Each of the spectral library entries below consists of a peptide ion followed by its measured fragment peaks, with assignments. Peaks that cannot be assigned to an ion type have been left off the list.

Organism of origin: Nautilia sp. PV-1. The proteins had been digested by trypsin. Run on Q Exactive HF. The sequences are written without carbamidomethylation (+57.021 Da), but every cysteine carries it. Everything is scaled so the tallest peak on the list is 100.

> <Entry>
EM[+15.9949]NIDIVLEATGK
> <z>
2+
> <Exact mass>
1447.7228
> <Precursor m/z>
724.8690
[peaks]
1) 129.102	25 = y1-H2O
2) 213.087	10 = b2-CH4SO
3) 259.075	30 = b2-H2O
4) 277.085	25 = b2
5) 305.182	21 = y3
6) 373.117	68 = b3-H2O
7) 375.169	7 = int M[+15.9949]NI
8) 376.218	30 = y4
9) 391.128	7 = b3
10) 456.245	8 = int NIDI
11) 486.200	12 = b4-H2O
12) 505.266	10 = y5
13) 601.228	10 = b5-H2O
14) 618.345	34 = y6
15) 717.413	51 = y7
16) 830.497	12 = y8
17) 945.527	100 = y9
18) 1058.608	10 = y10
19) 1172.647	25 = y11
Est. probability: 0.99

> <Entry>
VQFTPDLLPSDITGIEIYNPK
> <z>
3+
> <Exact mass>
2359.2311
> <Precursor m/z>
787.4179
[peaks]
1) 120.081	6 = immonium F
2) 129.102	10 = y1-H2O
3) 136.075	14 = immonium Y
4) 147.113	10 = y1
5) 157.096	6 = int PS-CO
6) 185.091	11 = int PS
7) 211.107	15 = b2-NH3
8) 213.086	25 = int PD
9) 228.134	81 = b2
10) 243.133	15 = int IE
11) 244.165	84 = y2
12) 249.123	6 = int FT
13) 282.107	32 = int PSD-H2O
14) 300.118	92 = int PSD
15) 326.170	61 = int PDL
16) 341.180	16 = y3-NH3
17) 358.207	65 = y3
18) 375.201	21 = b3
19) 401.203	11 = int TGIE
20) 411.258	14 = int LLPS
21) 413.201	42 = int LPSD
22) 413.235	6 = int GIEI
23) 427.218	13 = int TPDL
24) 439.253	29 = int PDLL
25) 476.247	28 = b4
26) 514.249	11 = int PSDIT
27) 521.271	46 = y4
28) 571.268	11 = int PSDITG
29) 634.354	43 = y5
30) 688.324	5 = b6
31) 723.876	31 = y13++
32) 763.396	73 = y6
33) 783.402	18 = b7-H2O
34) 801.413	31 = b7
35) 876.480	27 = y7
36) 896.484	25 = b8-H2O
37) 914.495	48 = b8
38) 933.502	100 = y8
39) 1034.547	98 = y9
40) 1147.627	17 = y10
41) 1262.653	14 = y11
42) 1349.689	21 = y12
43) 1428.734	6 = y13-H2O
44) 1446.743	52 = y13
Est. probability: 0.99